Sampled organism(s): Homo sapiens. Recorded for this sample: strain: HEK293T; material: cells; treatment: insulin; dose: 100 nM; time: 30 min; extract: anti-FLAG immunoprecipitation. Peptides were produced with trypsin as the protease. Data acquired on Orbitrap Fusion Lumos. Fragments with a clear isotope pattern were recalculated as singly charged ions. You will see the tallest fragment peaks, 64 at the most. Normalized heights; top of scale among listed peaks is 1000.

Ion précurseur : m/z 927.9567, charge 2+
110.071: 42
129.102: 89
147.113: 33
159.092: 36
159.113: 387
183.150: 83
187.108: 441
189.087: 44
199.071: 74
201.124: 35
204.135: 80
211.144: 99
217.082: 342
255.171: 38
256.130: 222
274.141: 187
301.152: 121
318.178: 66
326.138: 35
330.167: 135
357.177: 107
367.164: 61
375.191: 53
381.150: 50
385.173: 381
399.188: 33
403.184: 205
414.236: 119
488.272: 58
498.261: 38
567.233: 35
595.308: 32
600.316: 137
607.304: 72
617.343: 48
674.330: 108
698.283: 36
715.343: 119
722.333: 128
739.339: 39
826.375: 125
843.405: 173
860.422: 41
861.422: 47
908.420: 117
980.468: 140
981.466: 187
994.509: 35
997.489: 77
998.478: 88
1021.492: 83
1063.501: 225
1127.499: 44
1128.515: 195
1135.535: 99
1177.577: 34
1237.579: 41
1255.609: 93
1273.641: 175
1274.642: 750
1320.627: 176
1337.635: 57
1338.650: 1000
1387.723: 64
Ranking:
  SVSELPIMHQDWLNGK selected as M+1	0.90
Calculated mass: 1852.9142 Da | Observed mass: 1853.899 Da (M+1 peak)
Fragment assignments:
110.071 immonium H
129.102 y1-H2O
147.113 y1
159.092 immonium W
159.113 a2
183.150 internal-LP-CO
187.108 b2
189.087 internal-SE-CO
199.071 internal-SE-H2O
204.135 y2
211.144 internal-LP
217.082 internal-SE
256.130 b3-H2O
274.141 b3
301.152 y3-NH3
318.178 y3
330.167 internal-SEL
375.191 a4
381.150 internal-HQD
385.173 b4-H2O
403.184 b4
414.236 y4-NH3
498.261 b5-H2O
567.233 internal-HQDW
595.308 b6-H2O
600.316 y5-NH3
607.304 internal-PIMHQ
617.343 y5
715.343 y6-NH3
722.333 internal-PIMHQD
843.405 y7-NH3
860.422 y7
861.422 y7 isotope
980.468 y8-NH3
981.466 y8-NH3 isotope
994.509 b9
997.489 y8